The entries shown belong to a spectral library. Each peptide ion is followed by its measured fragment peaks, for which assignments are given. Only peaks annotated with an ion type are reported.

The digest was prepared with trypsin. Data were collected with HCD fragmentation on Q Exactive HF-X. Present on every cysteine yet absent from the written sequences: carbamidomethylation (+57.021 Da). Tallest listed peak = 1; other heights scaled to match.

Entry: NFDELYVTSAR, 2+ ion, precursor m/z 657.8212
102.055 (0.17) imm(E)
120.081 (1.00) imm(F)
136.076 (0.43) imm(Y)
175.119 (0.45) y1+
234.123 (0.84) a2+
262.118 (0.33) b2+
377.144 (0.15) b3+
434.236 (0.20) y4+
533.305 (0.38) y5+
696.367 (0.77) y6+
809.453 (0.34) y7+
938.487 (0.28) y8+
1053.521 (0.72) y9+
Est. probability: 0.99

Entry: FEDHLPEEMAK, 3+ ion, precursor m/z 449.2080
102.055 (0.05) imm(E)
104.053 (0.07) imm(M)
110.071 (0.26) imm(H)
120.081 (1.00) imm(F)
129.102 (0.42) y1-H2O+
130.086 (0.18) y1-NH3+
147.113 (0.31) y1+
201.124 (0.05) y2-NH3+
218.150 (0.05) y2+
249.124 (0.06) a2+
349.190 (0.04) y3+
352.668 (0.06) y6++
356.144 (0.07) int. PEE
529.203 (0.06) b4+
607.280 (0.05) y5+
704.328 (0.20) y6+
817.407 (0.04) y7+
Est. probability: 0.99

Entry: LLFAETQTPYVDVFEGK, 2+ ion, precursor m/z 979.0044
136.076 (0.14) imm(Y)
147.113 (0.11) y1+
199.181 (0.47) a2+
201.088 (0.10) int. AE
204.135 (0.21) y2+
219.113 (0.17) int. FA
227.175 (0.53) b2+
230.114 (0.09) int. TQ
261.160 (0.11) int. LF
315.169 (0.09) y3-H2O+
331.163 (0.10) int. TQT
332.197 (0.10) int. LFA
333.177 (0.09) y3+
348.156 (0.13) int. FAE
374.247 (0.29) b3+
445.278 (0.07) b4+
461.241 (0.14) int. LFAE
480.243 (0.36) y4+
579.311 (0.22) y5+
657.355 (0.09) b6-H2O+
694.338 (0.30) y6+
793.400 (0.09) y7+
1053.528 (1.00) y9+
1154.575 (0.41) y10+
1265.597 (0.16) y11-NH3+
1282.617 (0.11) y11+
1383.675 (0.31) y12+
1512.711 (0.12) y13+
1583.737 (0.07) y14+
Est. probability: 0.99

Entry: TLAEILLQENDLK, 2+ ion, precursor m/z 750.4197
129.102 (0.57) y1-H2O+
130.087 (0.25) y1-NH3+
147.112 (0.31) y1+
187.144 (1.00) a2+
197.128 (0.21) b2-H2O+
215.139 (0.64) b2+
286.176 (0.28) b3+
314.171 (0.25) int. LAE
415.217 (0.29) b4+
489.263 (0.12) y4+
618.308 (0.14) y5+
746.363 (0.18) y6+
859.444 (0.39) y7+
972.529 (0.47) y8+
1085.604 (0.20) y9+
1285.694 (0.29) y11+
Est. probability: 0.99

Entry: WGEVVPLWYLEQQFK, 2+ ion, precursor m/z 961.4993
136.075 (0.18) imm(Y)
159.092 (0.31) imm(W)
244.108 (0.13) b2+
286.141 (0.14) int. GEV
373.149 (0.41) b3+
444.223 (0.15) a4+
472.220 (0.39) b4+
543.291 (0.09) a5+
550.300 (0.09) y4+
571.282 (0.11) b5+
679.337 (0.09) y5+
792.431 (0.12) y6+
802.413 (0.10) int. PLWYLE
955.490 (0.19) y7+
1141.562 (0.19) y8+
1351.705 (1.00) y10+
Est. probability: 0.99

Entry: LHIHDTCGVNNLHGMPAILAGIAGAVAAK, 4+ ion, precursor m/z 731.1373
201.124 (0.23) y2-NH3+
218.150 (0.11) y2+
228.133 (0.06) int. NL
242.149 (0.15) b4-H2O++
251.150 (0.19) b2+
271.141 (0.06) int. GVN
289.186 (0.12) y3+
299.171 (0.08) int. GIAG
342.212 (0.07) y8-NH3++
364.235 (0.11) b3+
388.256 (0.09) y4+
441.243 (0.06) int. VNNL
516.313 (0.51) y6+
587.351 (0.62) y7+
623.297 (0.07) b17+++
700.429 (0.13) y8+
756.357 (0.11) b13++
757.466 (0.59) y9+
784.868 (0.15) b14++
828.497 (0.28) y10+
850.394 (0.55) b15++
925.934 (0.10) b17-NH3++
934.439 (1.00) b17++
941.569 (0.06) y11+
990.984 (0.85) b18++
1033.485 (0.07) b9+
1047.520 (0.24) b19++
1111.546 (0.15) b21++
1112.048 (0.31) b21++ M+1
1374.639 (0.09) b12+
Est. probability: 0.99